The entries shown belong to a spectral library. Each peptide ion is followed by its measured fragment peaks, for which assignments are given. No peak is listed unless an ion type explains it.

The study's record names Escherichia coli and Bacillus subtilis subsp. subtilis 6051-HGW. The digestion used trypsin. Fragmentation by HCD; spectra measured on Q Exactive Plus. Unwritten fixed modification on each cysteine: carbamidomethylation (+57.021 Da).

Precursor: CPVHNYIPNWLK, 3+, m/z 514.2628
110.071,197 (immonium H)
129.102,132 (y1-H2O)
130.086,111 (y1-NH3)
133.043,115 (a1)
136.075,655 (immonium Y)
147.112,131 (y1)
159.091,199 (immonium W)
212.103,344 (int(PN))
247.611,26 (b4++)
250.120,27 (int(NY-CO))
252.109,34 (int(HN))
260.196,73 (y2)
278.113,26 (int(NY))
295.628,96 (b5-H2O++)
304.634,483 (b5++)
329.190,177 (y5++)
357.157,41 (b3)
377.160,34 (b6-H2O++)
386.165,229 (b6++)
398.181,383 (int(PNW))
446.276,138 (y3)
448.228,27 (int(PVHN))
494.217,132 (b4)
511.266,99 (int(IPNW))
560.319,96 (y4)
591.234,123 (b5-NH3)
592.816,68 (y9++)
608.255,242 (b5)
657.371,999 (y5)
743.332,81 (a6)
754.298,122 (b6-NH3)
770.458,71 (y6)
771.323,334 (b6)
884.410,42 (b7)
ID confidence: 99%

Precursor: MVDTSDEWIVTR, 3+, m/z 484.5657
102.055,106 (immonium E)
104.053,63 (immonium M)
159.092,832 (immonium W)
175.119,424 (y1)
199.070,58 (int(DT-H2O))
203.121,247 (a2)
217.082,74 (int(DT))
231.116,63 (b2)
276.167,296 (y2)
329.190,110 (y5-NH3++)
346.143,52 (b3)
375.234,999 (y3)
488.319,631 (y4)
674.392,247 (y5)
760.289,65 (b7-H2O)
964.362,59 (b8)
ID confidence: 99%